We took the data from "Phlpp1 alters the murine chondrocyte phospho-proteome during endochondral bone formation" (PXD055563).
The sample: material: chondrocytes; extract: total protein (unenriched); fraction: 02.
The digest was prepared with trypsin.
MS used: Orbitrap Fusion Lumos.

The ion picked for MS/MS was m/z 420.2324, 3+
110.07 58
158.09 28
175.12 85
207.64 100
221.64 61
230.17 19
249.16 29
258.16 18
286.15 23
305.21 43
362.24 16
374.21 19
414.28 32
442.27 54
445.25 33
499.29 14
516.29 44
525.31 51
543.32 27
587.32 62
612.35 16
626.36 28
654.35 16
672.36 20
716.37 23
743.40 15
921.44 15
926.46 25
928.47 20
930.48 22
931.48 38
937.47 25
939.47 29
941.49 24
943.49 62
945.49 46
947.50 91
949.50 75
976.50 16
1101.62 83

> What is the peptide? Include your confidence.
[TMTpro]-HTEAAAAQR
Match confidence: 99%
Competing matches: none

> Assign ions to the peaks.
- 175.12: y1
- 587.32: y6
- 221.64: b1 2+
- 110.07: imm H
- 442.27: b1
- 525.31: b2-H2O
- 516.29: y5
- 305.21: intact tag
- 445.25: y4
- 414.28: a1
- 158.09: y1-NH3
- 543.32: b2
- 716.37: y7
- 286.15: y2-NH3
- 672.36: b3
- 374.21: y3
- 654.35: b3-H2O
- 743.40: b4

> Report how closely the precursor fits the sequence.
m/z calculated: 420.2323. Resulting error: +0.3 ppm.

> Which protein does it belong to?
Heterogeneous nuclear ribonucleoprotein D0 (Hnrnpd, Q60668), residues 86 to 94.

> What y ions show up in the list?
y1, y3, y4, y5, y6 and y7.

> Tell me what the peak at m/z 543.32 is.
The peak at m/z 543.32 is assigned to b2, which represents the first 2 residues (HT), charge 1+.